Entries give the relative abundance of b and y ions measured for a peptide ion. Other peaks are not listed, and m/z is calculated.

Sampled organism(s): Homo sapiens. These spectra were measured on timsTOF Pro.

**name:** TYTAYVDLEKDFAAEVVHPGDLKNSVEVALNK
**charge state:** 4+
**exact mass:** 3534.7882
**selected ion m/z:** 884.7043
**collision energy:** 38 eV
# Product m/z|I(rel)|Annotation
265.118|46|b2
366.166|91|b3
374.240|8|y3
544.345|47|y5
592.795|8|b10^2
600.266|70|b5
607.859|64|y11^2
650.309|100|b11^2
673.388|57|y6
693.883|92|y13^2
742.409|63|y14^2
794.880|68|b14^2
810.939|65|y15^2
814.362|47|b7
859.488|77|y8
860.473|81|y16^2
910.007|64|y17^2
973.531|45|y9
974.529|59|y18^2
1045.566|85|y20^2
1101.626|29|y10
1119.100|67|y21^2
1240.661|48|y23^2
END

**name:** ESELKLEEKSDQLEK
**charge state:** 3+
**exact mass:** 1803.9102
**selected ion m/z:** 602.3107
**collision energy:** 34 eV
# Product m/z|I(rel)|Annotation
276.155|52|y2
424.230|21|y7^2
459.209|5|b4
488.751|100|y8^2
517.298|57|y4
553.272|34|y9^2
609.814|13|y10^2
632.325|47|y5
644.817|78|b11^2
673.862|39|y11^2
700.388|63|b6
719.357|43|y6
730.404|65|y12^2
794.925|66|y13^2
829.430|23|b7
838.441|69|y14^2
847.452|49|y7
976.495|14|y8
1105.537|26|y9
1218.621|7|y10
END

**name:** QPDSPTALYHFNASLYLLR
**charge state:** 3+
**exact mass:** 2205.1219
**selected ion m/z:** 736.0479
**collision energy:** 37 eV
# Product m/z|I(rel)|Annotation
401.287|83|y3
564.350|17|y4
617.341|45|y10^2
677.434|81|y5
686.320|17|b12^2
698.872|68|y11^2
755.414|63|y12^2
764.466|95|y6
790.933|56|y13^2
835.504|55|y7
841.457|47|y14^2
889.983|85|y15^2
949.547|68|y8
991.013|100|y17^2
1096.615|31|y9
1442.670|7|b13
END

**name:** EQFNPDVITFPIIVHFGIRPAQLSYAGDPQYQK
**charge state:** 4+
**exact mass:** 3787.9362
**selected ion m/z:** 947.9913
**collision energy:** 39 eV
# Product m/z|I(rel)|Annotation
519.220|55|b4
663.346|53|y5
1020.021|100|y18^2
1088.550|56|y19^2
1191.568|59|b10
1288.621|86|b11
1299.695|55|y23^2
END

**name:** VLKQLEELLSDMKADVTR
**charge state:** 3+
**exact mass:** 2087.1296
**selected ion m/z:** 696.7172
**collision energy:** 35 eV
# Product m/z|I(rel)|Annotation
341.255|57|b3
345.201|52|y6^2
375.235|45|y3
410.721|62|y7^2
420.745|37|b7^2
469.313|56|b4
490.262|33|y4
511.750|56|y9^2
561.299|38|y5
568.292|29|y10^2
582.397|47|b5
624.834|30|y11^2
689.356|76|y12^2
689.394|37|y6
753.877|73|y13^2
810.419|62|y14^2
820.435|5|y7
840.483|27|b7
874.448|100|y15^2
935.461|40|y8
938.496|38|y16^2
953.567|47|b8
1022.494|37|y9
1066.651|38|b9
1135.578|53|y10
1268.710|17|b11
END

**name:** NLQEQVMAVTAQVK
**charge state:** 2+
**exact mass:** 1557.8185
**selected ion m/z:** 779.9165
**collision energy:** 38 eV
# Product m/z|I(rel)|Annotation
246.181|56|y2
356.193|68|b3
374.240|44|y3
445.277|36|y4
485.235|41|b4
546.325|60|y5
645.393|63|y6
712.362|100|b6
716.430|99|y7
843.403|15|b7
847.471|56|y8
914.440|29|b8
946.539|42|y9
1013.508|56|b9
1074.598|43|y10
1203.640|58|y11
END

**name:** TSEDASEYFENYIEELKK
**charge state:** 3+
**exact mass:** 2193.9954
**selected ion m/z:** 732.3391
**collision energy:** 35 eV
# Product m/z|I(rel)|Annotation
275.208|52|y2
461.766|100|y7^2
504.194|38|b5
517.334|58|y4
583.309|67|y9^2
591.226|61|b6
646.377|60|y5
656.843|63|y10^2
720.268|35|b7
738.374|54|y11^2
759.461|39|y6
802.896|54|y12^2
883.332|18|b8
922.524|77|y7
939.444|30|y15^2
1003.965|63|y16^2
1036.567|40|y8
1047.481|51|y17^2
1165.610|58|y9
1312.678|38|y10
1475.742|28|y11
END

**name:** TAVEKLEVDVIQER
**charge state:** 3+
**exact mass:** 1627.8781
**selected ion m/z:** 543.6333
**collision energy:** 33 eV
# Product m/z|I(rel)|Annotation
304.162|67|y2
401.203|61|b4
432.220|75|y3
542.798|9|b10^2
545.304|99|y4
599.340|60|b11^2
642.382|72|b6
644.373|100|y5
679.370|96|y11^2
759.400|98|y6
771.425|60|b7
858.468|89|y7
987.511|99|y8
1100.595|31|y9
1357.732|31|y11
END

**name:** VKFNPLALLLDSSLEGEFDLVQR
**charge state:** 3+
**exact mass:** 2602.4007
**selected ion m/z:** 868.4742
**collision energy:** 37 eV
# Product m/z|I(rel)|Annotation
303.178|71|y2
375.239|67|b3
402.246|61|y3
442.274|100|b8^2
482.248|66|y8^2
489.282|32|b4
546.770|54|y9^2
630.357|34|y5
690.344|51|y12^2
770.456|51|b7
777.425|72|y6
820.967|59|b15^2
849.477|68|b16^2
883.540|44|b8
906.468|24|y7
963.489|51|y8
996.624|5|b9
1092.532|63|y9
1109.708|33|b10
1379.680|38|y12
1398.799|26|b13
END

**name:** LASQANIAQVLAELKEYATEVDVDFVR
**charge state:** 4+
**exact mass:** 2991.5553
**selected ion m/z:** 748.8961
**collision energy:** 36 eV
# Product m/z|I(rel)|Annotation
536.283|52|y4
585.299|65|b6
750.378|25|y6
849.446|55|y7
897.479|100|b9
999.015|26|y17^2
END